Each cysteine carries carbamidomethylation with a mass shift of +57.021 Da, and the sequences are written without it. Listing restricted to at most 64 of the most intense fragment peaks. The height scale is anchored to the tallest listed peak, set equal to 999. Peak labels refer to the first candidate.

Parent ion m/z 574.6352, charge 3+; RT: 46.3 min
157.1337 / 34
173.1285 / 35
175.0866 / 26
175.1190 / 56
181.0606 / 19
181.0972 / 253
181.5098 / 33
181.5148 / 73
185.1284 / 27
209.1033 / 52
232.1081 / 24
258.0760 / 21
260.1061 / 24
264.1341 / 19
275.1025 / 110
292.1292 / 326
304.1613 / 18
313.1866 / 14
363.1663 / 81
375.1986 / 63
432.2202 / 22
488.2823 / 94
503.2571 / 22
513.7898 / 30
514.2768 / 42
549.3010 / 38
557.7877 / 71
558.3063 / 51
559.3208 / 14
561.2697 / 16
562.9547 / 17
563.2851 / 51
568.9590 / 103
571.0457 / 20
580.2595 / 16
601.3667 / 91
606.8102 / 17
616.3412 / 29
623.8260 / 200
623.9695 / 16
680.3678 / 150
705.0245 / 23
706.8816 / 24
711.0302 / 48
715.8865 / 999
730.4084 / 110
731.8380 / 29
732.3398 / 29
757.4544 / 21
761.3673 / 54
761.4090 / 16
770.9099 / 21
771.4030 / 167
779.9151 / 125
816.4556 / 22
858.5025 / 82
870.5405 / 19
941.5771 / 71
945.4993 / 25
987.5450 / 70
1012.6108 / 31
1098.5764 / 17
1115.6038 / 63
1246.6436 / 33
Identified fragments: 175.1190 [y1], 304.1613 [y2], 375.1986 [y3], 488.2823 [y4], 601.3667 [y5], 730.4084 [y6], 858.5025 [y7], 987.5450 [y8], 1115.6038 [y9], 558.3063 [y9++], 1246.6436 [y10], 623.8260 [y10++], 680.3678 [y11++], 715.8865 [y12++], 779.9151 [y13++], 292.1292 [b2], 363.1663 [b3], 561.2697 [b9++], 1098.5764 [y9-NH3], 549.3010 [y9-H2O++], 706.8816 [y12-H2O++], 770.9099 [y13-H2O++], 771.4030 [y13-NH3++], 275.1025 [b2-NH3], 264.1341 [a2], 568.9590 [prec-NH3+++], 157.1337 [internal-AL-CO], 185.1284 [internal-AL], 260.1061 [internal-MQ], 313.1866 [internal-QAL]
Match: YQALMQEKELLAER - 99%
Molecular formula: C75H124N20O24S; Precursor error: +1.1 ppm; Bond coverage: 13 of 13; From protein: Uncharacterized protein (CHLRE_04g217914v5, A0A2K3DTF4); Organism: Chlamydomonas reinhardtii; Observed mass: 1720.884 Da; Stretches of unproven order: none
Likely also present: APTQAGHDTAYLKETVGEALAR [z=4] - 559.3208 [y5], 616.3412 [y6], 816.4556 [y8], 945.4993 [y9]

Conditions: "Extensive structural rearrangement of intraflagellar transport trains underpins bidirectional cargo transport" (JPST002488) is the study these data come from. Organism: Chlamydomonas reinhardtii. Sample details: strain: CC-4422 (dhc1b-3, mt+); genotype: dhc1b-3 temperature-sensitive dynein-2 heavy chain mutant; material: cilia; treatment: 34 °C for 10 hours, in situ DSSO cross-linking; medium: Tris-acetate-phosphate (TAP); extract: DSSO cross-linked peptides, size exclusion chromatography fraction; fraction: SEC B12. Proteins were cut into peptides with trypsin. The instrument in this experiment was Orbitrap Eclipse.